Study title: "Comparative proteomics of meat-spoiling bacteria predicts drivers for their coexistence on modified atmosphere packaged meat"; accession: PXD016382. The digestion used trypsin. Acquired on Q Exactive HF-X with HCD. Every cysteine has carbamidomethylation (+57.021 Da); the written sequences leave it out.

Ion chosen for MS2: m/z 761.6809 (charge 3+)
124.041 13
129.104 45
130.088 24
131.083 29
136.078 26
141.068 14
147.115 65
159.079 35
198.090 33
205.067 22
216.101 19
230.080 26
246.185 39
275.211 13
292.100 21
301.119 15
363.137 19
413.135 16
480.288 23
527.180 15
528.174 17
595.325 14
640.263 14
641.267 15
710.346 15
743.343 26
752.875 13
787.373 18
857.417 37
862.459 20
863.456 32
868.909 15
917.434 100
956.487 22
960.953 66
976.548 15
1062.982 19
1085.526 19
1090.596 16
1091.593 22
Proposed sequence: ASGM[+15.9949]SPYMNDKEVFDDYAVK
Match probability: 0.99
Modifications: oxidation on M4
Molecular formula: C99H147N23O35S2
Precursor error: +14.8 ppm
Intensity explained: 73%
Cleavages seen: 13 of 19
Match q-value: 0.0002
Order not shown by the fragments: A1-S2, M8-K11, Y17-A18
Annotation:
917.434  y15²⁺
960.953  y16²⁺
147.115  y1
129.104  y1-H2O
246.185  y2
857.417  y7
159.079  b2
198.090  b3-H2O
131.083  a2
136.078  imm. Y
230.080  internal-ND
130.088  y1-NH3
480.288  y4
205.067  internal-GM[+15.9949]
956.487  y8
292.100  internal-SGM[+15.9949]
1085.526  y9
1062.982  y18²⁺
216.101  b3
363.137  b4
787.373  y13²⁺
710.346  y6
868.909  y14²⁺
141.068  b2-H2O